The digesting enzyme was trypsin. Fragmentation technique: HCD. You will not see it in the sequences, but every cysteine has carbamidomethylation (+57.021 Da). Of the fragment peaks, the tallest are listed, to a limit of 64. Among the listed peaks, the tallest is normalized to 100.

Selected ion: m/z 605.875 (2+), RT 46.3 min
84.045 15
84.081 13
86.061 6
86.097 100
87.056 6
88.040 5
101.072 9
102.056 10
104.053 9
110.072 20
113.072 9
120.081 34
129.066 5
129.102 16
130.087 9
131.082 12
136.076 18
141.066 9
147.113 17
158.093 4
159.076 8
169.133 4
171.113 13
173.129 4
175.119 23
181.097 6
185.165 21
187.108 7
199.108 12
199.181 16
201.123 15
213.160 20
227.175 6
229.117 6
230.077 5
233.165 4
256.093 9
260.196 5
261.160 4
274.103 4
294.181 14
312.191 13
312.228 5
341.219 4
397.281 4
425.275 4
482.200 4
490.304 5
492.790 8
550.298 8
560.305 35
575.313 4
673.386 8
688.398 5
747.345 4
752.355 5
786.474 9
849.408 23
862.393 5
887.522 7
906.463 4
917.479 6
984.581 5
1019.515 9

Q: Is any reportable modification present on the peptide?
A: No modification to report.

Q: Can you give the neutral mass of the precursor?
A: 1209.735 Da, i.e. (m/z − 1.00728) × 2.

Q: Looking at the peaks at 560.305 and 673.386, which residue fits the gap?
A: Here the gap is 113.081, a match for leucine or isoleucine (L/I) with its residue mass of 113.084.

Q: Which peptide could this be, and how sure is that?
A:
1) LLPTLIPSTQK	firm, 99%

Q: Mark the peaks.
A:
mz,ion
147.113,y1
560.305,y5
673.386,y6
786.474,y7
887.522,y8
984.581,y9
492.790,y9^2
227.175,b2
425.275,b4
129.102,y1-H2O
130.087,y1-NH3
199.181,a2
397.281,a4
294.181,internal LPT-H2O
312.191,internal LPT
84.045,immonium Q-NH3
84.081,immonium K-NH3
86.097,immonium L/I
101.072,immonium Q
Likely co-fragmented peptide: GTDVESAHGIPSDFLDR, 3+, precursor 605.96. Ions: b2 159.076, y1 175.119, b3 274.103, y4 550.298, y6 752.355, y7 849.408, y9 1019.515